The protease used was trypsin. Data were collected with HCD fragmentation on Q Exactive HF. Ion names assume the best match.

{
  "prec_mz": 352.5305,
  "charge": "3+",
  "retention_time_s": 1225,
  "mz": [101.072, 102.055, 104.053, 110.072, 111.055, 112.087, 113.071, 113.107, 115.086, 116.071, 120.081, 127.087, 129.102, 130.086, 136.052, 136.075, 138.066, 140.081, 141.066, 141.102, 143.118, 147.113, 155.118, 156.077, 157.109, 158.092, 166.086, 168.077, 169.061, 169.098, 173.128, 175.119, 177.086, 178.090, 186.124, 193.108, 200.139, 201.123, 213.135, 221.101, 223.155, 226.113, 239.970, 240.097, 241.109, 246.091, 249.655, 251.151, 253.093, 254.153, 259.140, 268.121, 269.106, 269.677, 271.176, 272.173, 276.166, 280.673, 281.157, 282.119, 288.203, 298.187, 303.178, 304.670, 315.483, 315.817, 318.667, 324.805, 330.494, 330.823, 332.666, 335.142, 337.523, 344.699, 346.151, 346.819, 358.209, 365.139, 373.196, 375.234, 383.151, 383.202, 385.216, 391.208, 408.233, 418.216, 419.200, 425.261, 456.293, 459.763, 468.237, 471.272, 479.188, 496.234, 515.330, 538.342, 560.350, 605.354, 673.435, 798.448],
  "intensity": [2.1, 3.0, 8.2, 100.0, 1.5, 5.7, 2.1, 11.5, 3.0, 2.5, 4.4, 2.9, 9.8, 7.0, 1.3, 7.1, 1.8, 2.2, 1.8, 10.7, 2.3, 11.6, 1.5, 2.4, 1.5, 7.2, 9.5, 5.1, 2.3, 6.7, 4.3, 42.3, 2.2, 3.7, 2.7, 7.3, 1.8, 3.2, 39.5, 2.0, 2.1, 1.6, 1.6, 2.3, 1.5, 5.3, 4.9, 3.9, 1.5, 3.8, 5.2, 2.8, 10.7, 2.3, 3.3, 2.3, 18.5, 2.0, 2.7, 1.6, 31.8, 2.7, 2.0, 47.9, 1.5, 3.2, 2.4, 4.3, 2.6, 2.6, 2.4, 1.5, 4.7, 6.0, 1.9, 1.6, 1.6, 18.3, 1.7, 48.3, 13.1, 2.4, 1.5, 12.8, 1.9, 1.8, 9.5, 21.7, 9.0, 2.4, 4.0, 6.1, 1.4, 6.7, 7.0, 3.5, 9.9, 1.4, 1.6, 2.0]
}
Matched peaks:
m/z 175.119: y1
m/z 276.166: y2
m/z 375.234: y3
m/z 560.350: y4
m/z 673.435: y5
m/z 459.763: y7²⁺
m/z 269.106: b2
m/z 383.151: b3
m/z 496.234: b4
m/z 157.109: y1-H2O
m/z 158.092: y1-NH3
m/z 259.140: y2-NH3
m/z 358.209: y3-NH3
m/z 365.139: b3-H2O
m/z 332.666: b5-NH3²⁺
m/z 241.109: a2
m/z 468.237: a4
m/z 173.128: VT-CO internal
m/z 201.123: VT internal
m/z 246.091: MN internal
m/z 104.053: imm M
m/z 110.072: imm H
m/z 112.087: imm R-NH3
Best hit: HMNIK(cam)VTR (good)
Calculated monoisotopic mass: 1054.5706 Da; Error: -0.9 ppm; Matched intensity: 44%; Cleavages seen: 7 of 7; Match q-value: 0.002; Observed mass: 1054.570 Da; Order not fixed by the main ion series: none